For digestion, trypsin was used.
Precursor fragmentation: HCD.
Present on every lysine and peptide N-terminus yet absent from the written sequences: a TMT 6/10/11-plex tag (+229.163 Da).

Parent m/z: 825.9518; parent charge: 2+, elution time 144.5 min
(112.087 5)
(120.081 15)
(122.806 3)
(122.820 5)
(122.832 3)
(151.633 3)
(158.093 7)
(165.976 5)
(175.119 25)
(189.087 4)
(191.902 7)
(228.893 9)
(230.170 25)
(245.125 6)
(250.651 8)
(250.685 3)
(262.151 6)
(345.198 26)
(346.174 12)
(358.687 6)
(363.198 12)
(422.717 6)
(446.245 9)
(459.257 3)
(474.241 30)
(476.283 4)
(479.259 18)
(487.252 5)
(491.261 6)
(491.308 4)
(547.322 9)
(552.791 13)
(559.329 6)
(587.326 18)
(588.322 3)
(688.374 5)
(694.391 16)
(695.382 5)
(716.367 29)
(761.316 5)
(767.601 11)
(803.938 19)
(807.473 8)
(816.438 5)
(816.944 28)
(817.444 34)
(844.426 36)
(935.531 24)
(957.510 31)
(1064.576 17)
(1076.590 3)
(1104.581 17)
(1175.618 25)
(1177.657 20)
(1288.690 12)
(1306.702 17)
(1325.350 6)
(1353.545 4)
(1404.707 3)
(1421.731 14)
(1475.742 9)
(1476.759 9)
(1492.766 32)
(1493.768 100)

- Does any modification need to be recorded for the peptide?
  Nope.

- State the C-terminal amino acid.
  Arginine (R).

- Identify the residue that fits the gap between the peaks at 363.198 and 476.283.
  The residue matching the gap of 113.085 is leucine or isoleucine (L/I), residue mass 113.084.

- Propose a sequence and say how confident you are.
    DELEQLFAITSR | very high

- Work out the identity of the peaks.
  175.119 y1, 262.151 y2, 363.198 y3, 476.283 y4, 547.322 y5, 694.391 y6, 807.473 y7, 935.531 y8, 1064.576 y9, 1177.657 y10, 1306.702 y11, 345.198 b1, 474.241 b2, 587.326 b3, 716.367 b4, 844.426 b5, 957.510 b6, 1104.581 b7, 1175.618 b8, 1288.690 b9, 158.093 y1-NH3, 245.125 y2-NH3, 346.174 y3-NH3, 459.257 y4-NH3, 446.245 a2, 559.329 a3, 688.374 a4, 1076.590 a7, 816.944 parent-H2O++, 817.444 parent-NH3++, 189.087 internal-TS, 112.087 immonium R-NH3, 120.081 immonium F, 230.170 whole tag

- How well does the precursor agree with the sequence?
  Calculated m/z 825.9486 implies an error of +3.8 ppm.

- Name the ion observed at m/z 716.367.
  That peak, m/z 716.367, is b4: the first 4 residues (DELE), charge 1+.

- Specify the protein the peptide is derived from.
  cysteine-S-conjugate beta-lyase (H0N82_12210, A0A853J6Z2), residues 190 to 201; number of other genes with the same peptide: 3.